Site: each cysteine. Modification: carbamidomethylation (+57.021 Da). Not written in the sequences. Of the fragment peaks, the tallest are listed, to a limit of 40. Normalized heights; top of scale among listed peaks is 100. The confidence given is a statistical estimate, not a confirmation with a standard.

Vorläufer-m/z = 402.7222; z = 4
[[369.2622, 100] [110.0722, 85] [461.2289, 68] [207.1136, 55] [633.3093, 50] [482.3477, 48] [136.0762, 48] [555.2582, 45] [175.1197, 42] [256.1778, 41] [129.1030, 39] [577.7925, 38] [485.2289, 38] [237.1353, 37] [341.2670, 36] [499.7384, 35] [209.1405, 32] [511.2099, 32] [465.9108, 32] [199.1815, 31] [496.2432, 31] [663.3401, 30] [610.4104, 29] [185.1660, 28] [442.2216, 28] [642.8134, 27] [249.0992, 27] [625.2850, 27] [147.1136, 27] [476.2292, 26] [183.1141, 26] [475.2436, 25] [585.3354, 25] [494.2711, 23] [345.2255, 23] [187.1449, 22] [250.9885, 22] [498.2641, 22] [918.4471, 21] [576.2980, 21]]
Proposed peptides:
1. RVLLQHVHEGYEK	99%
PTMs: none | Error: +1.1 ppm | Bonds covered: 8 of 12 | Protein: E3 ubiquitin-protein ligase ARIH1 (ARIH1, Q9Y4X5) | Location: 537-549 | Taxon: Homo sapiens | Precursor neutral mass: 1606.860 Da
Fragment matches: imm H at 110.0722; y1-H2O at 129.1030; imm Y at 136.0762; y1 at 147.1136; b2 at 256.1778; a3 at 341.2670; b3 at 369.2622; b4 at 482.3477; y4 at 496.2432; y8++ at 499.7384; y9-NH3++ at 555.2582; b10++ at 585.3354; b5 at 610.4104; y5 at 625.2850

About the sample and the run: Biological source: Homo sapiens. Proteolysis: trypsin. Fragmentation: HCD.